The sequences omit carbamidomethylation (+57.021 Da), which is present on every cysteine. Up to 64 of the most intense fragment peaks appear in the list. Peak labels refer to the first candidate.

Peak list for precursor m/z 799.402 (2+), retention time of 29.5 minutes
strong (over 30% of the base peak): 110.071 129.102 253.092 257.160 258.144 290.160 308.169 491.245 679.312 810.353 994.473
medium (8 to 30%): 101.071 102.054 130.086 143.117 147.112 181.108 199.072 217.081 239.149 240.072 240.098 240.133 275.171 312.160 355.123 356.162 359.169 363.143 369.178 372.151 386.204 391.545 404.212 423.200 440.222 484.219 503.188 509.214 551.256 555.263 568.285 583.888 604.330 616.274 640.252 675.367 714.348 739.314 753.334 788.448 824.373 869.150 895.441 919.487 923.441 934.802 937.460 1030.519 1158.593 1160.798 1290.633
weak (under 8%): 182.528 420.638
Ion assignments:
101.071: immonium Q
102.054: immonium E
110.071: immonium H
129.102: y(1)-H2O
130.086: y(1)-NH3
143.117: a(2)
147.112: y(1)
199.072: internal-SE-H2O
217.081: internal-SE
253.092: internal-HD
257.160: y(2)-H2O
258.144: y(2)-NH3
275.171: y(2)
290.160: b(3)-H2O
308.169: b(3)
372.151: internal-DQQ
386.204: y(3)-H2O
404.212: y(3)
423.200: b(4)
491.245: y(4)
503.188: internal-DQQM
551.256: b(5)
604.330: y(5)
675.367: y(6)
679.312: b(6)
714.348: y(12) 2+
788.448: y(7)
810.353: b(7)
895.441: a(8)
919.487: y(8)
923.441: b(8)
994.473: b(9)
1030.519: y(9)-NH3
1158.593: y(10)-NH3
1290.633: y(11)
Putative peptide: AVHDQQMLALSEQK (0.99)
Mods: none
Formula: C67H112N20O23S
Calculated mass: 1596.7930 Da
Matched intensity: 72%
Backbone bonds with an ion: 12 of 13
Measured neutral mass: 1596.789 Da
Residues whose order the peaks leave open: A1-V2

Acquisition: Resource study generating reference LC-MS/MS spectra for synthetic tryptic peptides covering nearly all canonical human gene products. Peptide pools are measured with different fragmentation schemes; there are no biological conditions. Experimental condition: run type: standard. Fragmentation technique: HCD. Origin: chemical peptide synthesis.